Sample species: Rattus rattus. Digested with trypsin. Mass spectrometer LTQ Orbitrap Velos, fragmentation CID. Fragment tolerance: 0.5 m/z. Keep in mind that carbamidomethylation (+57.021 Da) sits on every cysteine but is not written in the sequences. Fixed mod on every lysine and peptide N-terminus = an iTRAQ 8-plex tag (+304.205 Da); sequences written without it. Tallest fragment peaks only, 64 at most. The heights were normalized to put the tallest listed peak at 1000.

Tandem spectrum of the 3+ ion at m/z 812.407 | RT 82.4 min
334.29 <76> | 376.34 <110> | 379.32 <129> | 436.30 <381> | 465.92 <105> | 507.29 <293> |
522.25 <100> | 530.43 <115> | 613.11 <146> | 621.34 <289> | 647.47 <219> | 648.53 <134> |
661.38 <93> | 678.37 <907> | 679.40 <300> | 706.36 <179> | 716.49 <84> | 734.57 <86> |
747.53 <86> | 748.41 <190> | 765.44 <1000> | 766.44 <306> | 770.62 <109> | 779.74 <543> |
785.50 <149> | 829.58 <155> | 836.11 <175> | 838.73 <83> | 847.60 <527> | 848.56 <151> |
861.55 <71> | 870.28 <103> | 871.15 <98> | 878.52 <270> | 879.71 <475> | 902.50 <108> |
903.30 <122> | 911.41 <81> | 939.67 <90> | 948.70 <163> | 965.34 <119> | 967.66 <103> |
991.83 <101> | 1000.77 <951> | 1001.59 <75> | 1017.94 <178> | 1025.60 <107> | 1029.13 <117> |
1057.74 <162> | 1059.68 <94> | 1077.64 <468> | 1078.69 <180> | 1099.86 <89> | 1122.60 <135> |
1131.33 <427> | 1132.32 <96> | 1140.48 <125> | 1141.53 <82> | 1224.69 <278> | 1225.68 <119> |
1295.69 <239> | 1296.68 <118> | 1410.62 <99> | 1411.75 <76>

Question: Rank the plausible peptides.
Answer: AGTLSITEFADM(ox)LSGNAGGFR
Reliability: 0.99
Also possible: none

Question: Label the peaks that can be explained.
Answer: b1 376.34, y3 379.32, y4 436.30, y5 507.29, y6 621.34, b4 647.47, y7-NH3 661.38, y7 678.37, y7 iso1 679.40, b5-H2O 716.49, b5 734.57, y8-NH3 748.41, y8 765.44, y8 iso1 766.44, b12-H2O^2 770.62, b12^2 779.74, b6-H2O 829.58, b13^2 836.11, b6 847.60, b6 iso1 848.56, y9-NH3 861.55, y9 878.52, b14^2 879.71, b7 948.70, b16^2 965.34, b17^2 1000.77, y10 1025.60, b18^2 1029.13, b19^2 1057.74, b8-H2O 1059.68, b8 1077.64, b8 iso1 1078.69, b20^2 1131.33, y11 1140.48, y11 iso1 1141.53, b9 1224.69, b9 iso1 1225.68, b10 1295.69, b10 iso1 1296.68

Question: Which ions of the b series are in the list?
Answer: b1, b4, b5, b6, b7, b8, b9, b10, b12, b13, b14, b16, b17, b18, b19 and b20.

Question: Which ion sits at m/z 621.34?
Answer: Ion: y6. m/z: 621.34. Corresponds to the last 6 residues (NAGGFR), charge 1+.

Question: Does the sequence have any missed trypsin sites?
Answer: Zero missed sites.